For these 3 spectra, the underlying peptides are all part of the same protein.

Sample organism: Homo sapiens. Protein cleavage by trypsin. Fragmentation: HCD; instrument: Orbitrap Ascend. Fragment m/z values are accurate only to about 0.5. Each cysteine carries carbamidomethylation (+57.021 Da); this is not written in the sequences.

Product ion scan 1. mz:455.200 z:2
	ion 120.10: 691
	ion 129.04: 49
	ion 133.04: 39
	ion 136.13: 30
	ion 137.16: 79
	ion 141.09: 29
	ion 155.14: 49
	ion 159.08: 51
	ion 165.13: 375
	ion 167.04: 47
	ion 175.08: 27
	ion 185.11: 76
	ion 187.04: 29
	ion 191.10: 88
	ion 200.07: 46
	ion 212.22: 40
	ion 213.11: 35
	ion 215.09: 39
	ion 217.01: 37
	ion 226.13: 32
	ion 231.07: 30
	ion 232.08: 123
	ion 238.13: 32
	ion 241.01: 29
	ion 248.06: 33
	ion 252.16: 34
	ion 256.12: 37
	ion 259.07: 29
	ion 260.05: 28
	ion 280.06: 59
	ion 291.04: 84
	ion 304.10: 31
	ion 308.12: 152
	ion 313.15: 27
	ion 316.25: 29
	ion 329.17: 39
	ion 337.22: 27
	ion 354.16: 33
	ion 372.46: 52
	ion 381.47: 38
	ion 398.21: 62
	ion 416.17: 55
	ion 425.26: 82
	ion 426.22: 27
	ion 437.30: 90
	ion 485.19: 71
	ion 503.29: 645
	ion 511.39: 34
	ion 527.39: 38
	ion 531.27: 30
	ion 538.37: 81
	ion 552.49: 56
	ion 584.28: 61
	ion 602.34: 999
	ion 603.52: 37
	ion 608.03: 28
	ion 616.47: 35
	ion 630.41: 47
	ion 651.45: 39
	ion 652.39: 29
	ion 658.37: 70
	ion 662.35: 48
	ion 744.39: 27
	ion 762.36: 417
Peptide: FCVSCAR[Label:13C(6)15N(4)], almost certain
Ion assignments:
185.11,y(1)
256.12,y(2)
416.17,y(3)
503.29,y(4)
602.34,y(5)
762.36,y(6)
308.12,b(2)
238.13,y(2)-H2O
398.21,y(3)-H2O
485.19,y(4)-H2O
584.28,y(5)-H2O
744.39,y(6)-H2O
280.06,a(2)
603.52,y(5) M+1

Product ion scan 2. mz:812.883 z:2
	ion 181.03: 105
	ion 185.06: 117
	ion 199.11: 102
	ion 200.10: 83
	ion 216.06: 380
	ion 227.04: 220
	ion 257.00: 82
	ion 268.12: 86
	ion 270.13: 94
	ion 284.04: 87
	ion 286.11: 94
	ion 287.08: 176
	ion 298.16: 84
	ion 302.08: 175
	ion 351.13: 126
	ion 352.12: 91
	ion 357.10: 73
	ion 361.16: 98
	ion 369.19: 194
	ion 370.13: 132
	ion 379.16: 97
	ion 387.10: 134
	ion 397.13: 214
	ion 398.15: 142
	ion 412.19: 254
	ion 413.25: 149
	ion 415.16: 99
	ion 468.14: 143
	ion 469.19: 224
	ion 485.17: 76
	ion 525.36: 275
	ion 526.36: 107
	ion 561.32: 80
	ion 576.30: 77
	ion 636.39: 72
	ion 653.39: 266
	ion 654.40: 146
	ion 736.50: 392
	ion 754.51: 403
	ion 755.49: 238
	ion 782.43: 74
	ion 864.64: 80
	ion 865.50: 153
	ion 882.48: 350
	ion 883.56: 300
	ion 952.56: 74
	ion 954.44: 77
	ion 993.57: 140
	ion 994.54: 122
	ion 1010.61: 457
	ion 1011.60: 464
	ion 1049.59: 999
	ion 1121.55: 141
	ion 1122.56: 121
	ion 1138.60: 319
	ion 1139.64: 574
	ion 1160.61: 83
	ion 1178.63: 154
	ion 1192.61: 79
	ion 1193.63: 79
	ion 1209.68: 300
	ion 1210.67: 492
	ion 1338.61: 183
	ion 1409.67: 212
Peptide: SQACEPSEPEIEIK[Label:13C(6)15N(2)], almost certain
Ion assignments:
268.12,y(2)
397.13,y(3)
736.50,y(6)
865.50,y(7)
952.56,y(8)
1049.59,y(9)
525.36,y(9)++
1178.63,y(10)
1338.61,y(11)
1409.67,y(12)
216.06,b(2)
287.08,b(3)
576.30,b(5)
379.16,y(3)-H2O
1160.61,y(10)-H2O
199.11,b(2)-NH3
270.13,b(3)-NH3

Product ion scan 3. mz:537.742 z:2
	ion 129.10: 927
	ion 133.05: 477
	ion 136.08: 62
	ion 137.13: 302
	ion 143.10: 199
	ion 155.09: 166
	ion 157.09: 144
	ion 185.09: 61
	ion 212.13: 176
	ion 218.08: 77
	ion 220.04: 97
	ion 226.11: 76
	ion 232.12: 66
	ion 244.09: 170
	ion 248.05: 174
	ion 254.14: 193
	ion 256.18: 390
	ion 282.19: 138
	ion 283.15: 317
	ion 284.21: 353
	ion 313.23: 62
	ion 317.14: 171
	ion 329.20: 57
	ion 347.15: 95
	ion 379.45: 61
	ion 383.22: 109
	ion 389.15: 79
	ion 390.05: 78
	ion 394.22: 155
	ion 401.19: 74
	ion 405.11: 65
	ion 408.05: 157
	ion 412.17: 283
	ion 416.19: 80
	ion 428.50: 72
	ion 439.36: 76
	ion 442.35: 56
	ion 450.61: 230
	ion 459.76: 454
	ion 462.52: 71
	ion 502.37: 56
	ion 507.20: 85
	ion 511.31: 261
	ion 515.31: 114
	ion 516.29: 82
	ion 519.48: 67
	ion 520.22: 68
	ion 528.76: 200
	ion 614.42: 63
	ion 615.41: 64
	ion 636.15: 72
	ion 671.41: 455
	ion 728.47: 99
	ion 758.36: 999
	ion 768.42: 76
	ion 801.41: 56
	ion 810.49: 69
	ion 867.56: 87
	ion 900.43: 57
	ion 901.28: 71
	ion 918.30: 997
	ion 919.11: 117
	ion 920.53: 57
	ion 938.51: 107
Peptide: GVCSCVEAGK[Label:13C(6)15N(2)], almost certain
Ion assignments:
155.09,y(1)
212.13,y(2)
283.15,y(3)
412.17,y(4)
511.31,y(5)
256.18,y(5)++
671.41,y(6)
758.36,y(7)
918.30,y(8)
459.76,y(8)++
157.09,b(2)
317.14,b(3)
137.13,y(1)-H2O
394.22,y(4)-H2O
900.43,y(8)-H2O
901.28,y(8)-NH3
129.10,a(2)
528.76,prec-H2O++
919.11,y(8) M+1

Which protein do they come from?
DNA (cytosine-5)-methyltransferase 1 (DNMT1, P26358).